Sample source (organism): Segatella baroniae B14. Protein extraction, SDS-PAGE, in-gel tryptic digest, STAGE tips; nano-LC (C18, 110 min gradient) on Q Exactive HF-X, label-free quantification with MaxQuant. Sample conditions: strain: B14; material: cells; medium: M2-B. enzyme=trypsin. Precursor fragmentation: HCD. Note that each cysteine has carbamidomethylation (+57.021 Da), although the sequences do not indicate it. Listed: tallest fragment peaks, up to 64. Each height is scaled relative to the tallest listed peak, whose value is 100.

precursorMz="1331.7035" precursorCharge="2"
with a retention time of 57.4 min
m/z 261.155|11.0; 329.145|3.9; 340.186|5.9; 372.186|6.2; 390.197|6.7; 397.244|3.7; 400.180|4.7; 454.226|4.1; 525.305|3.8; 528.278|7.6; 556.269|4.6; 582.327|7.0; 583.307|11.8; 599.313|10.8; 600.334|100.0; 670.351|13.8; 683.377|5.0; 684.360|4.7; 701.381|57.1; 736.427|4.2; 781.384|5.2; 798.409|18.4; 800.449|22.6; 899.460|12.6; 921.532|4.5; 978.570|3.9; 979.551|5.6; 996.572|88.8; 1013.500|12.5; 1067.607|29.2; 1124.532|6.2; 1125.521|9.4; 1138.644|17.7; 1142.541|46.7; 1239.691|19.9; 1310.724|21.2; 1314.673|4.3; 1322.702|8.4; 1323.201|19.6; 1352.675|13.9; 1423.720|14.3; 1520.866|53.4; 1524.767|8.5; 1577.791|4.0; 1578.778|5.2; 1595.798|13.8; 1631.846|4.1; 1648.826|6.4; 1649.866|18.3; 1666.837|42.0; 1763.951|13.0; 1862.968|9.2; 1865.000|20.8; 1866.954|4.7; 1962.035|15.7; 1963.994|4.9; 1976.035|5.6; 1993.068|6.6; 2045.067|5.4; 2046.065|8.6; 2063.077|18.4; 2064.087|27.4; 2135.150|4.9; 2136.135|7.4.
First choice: AKAQEAAQTNEPIATAAPVVTPLENK
Match confidence: secure
Not ruled out: none found
Mods: none
Monoisotopic mass: 2661.3974 Da
Share of listed intensity explained: 93%
Bonds covered: 17 of 25
Organism: Segatella baroniae
Observed mass: 2661.392 Da
Peaks accounted for:
600.334,y5
996.572,y9
701.381,y6
1520.866,y15
1142.541,b11
1666.837,b17
1067.607,y10
2064.087,y20
800.449,y7
1310.724,y13
1865.000,y18
1239.691,y12
1323.201,precursor-NH3 2+
798.409,b8
2063.077,b21
1138.644,y11
1962.035,b20
1423.720,b14
1352.675,b13
1595.798,b16
670.351,b7
1763.951,y17
899.460,b9
1013.500,b10
583.307,y5-NH3
261.155,y2
599.313,b6
1125.521,b11-NH3
1862.968,b19
2046.065,b21-H2O isotope
1524.767,b15
1322.702,precursor-H2O 2+
528.278,b5
582.327,y5-H2O
390.197,y3
1993.068,y19
1648.826,b17-H2O
1124.532,b11-H2O
372.186,y3-H2O
340.186,internal EPI
979.551,y9-NH3
1976.035,y19-NH3
2045.067,b21-H2O
1578.778,b16-NH3
781.384,b8-NH3
683.377,y6-H2O
684.360,y6-NH3
400.180,internal AQEA
454.226,internal NEPI
1577.791,b16-H2O
329.145,internal AQE
525.305,internal PIATAA
397.244,internal PVVT